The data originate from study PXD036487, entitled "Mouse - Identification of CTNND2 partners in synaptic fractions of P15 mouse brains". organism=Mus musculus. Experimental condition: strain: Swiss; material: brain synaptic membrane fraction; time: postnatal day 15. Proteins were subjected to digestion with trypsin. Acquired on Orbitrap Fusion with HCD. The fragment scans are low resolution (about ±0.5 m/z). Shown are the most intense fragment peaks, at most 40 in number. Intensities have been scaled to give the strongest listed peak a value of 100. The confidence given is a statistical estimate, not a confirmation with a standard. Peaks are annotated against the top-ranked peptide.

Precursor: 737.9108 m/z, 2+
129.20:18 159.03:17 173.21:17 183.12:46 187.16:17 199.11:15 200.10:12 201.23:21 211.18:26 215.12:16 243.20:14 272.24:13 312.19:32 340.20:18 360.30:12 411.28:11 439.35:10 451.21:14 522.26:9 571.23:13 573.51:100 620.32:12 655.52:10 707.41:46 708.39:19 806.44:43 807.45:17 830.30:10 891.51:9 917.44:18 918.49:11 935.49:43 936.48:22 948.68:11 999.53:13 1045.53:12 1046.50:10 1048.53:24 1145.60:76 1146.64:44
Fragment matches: 173.21 a2; 183.12 b2-H2O; 201.23 b2; 312.19 b3-H2O; 360.30 y3; 522.26 b5-H2O; 573.51 y10++; 620.32 y5; 707.41 y6; 708.39 y6 M+1; 806.44 y7; 807.45 y7 M+1; 917.44 y8-H2O; 935.49 y8; 936.48 y8 M+1; 1048.53 y9; 1145.60 y10; 1146.64 y10 M+1
Match: LSEPLEVSFINVK (confident)
Modified residues: none
Formula: C68H111N15O21
Share of listed intensity explained: 67%
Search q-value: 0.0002
Organism: Mus musculus
Precursor neutral mass: 1473.807 Da
Stretches of unproven order: L1-S2, F9-I10, N11-K13